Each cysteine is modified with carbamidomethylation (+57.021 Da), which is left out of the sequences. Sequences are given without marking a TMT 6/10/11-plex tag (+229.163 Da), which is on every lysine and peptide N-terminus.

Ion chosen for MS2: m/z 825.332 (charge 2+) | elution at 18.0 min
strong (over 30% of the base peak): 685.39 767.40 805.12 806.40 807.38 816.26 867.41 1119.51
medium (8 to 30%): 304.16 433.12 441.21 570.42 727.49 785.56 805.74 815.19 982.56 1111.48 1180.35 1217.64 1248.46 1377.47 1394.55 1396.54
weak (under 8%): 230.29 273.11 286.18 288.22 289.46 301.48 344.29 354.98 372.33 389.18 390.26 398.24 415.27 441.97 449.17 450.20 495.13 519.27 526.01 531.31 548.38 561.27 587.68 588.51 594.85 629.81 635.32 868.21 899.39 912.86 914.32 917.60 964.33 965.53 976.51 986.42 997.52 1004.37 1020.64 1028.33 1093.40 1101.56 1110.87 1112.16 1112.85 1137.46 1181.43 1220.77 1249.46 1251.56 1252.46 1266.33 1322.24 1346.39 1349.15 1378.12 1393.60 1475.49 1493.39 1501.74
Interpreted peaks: 685.39 b5-98, 867.41 y7, 816.26 precursor-18^2, 1119.51 b9-98, 433.12 y3, 1248.46 b10-98, 304.16 y2, 441.21 b3-98, 982.56 y8, 570.42 b4-98, 1111.48 y9, 1180.35 y10-98, 1217.64 b9, 1377.47 b11-98, 372.33 b2, 301.48 b1, 868.21 y7 isotope, 917.60 b7-98, 1251.56 y11-98, 635.32 y5, 415.27 y3-18, 1475.49 b11, 273.11 a1, 914.32 b6, 1346.39 b10, 548.38 y4, 964.33 y8-18, 1249.46 b10-98 isotope, 1004.37 b8-98, 1093.40 y9-18, 965.53 y8-18 isotope, 1181.43 y10-98 isotope, 1252.46 y11-98 isotope
Match: AAS(+79.97)EDMTSDEER (very strong)
PTMs: phosphorylation on S3
Molecular formula: C58[13C]4H102N16[15N]O31PS
Taxon: Homo sapiens
Neutral mass: 1648.649 Da
Residues the ladder does not order: none

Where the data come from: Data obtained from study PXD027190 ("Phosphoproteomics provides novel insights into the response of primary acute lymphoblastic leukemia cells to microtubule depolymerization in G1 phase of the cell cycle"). The biological material was derived from Homo sapiens. Sample conditions: strain: ALL-5 primary acute lymphoblastic leukemia cells; material: cells (G1 phase, elutriated); health: acute lymphoblastic leukemia; medium: Iscove's Modified Dulbecco's Medium with supplements; extract: phosphopeptide enriched (TiO2 and Fe-NTA). Cleaved with trypsin. Measured on Orbitrap Fusion Lumos. The fragment scans are low resolution (about ±0.5 m/z).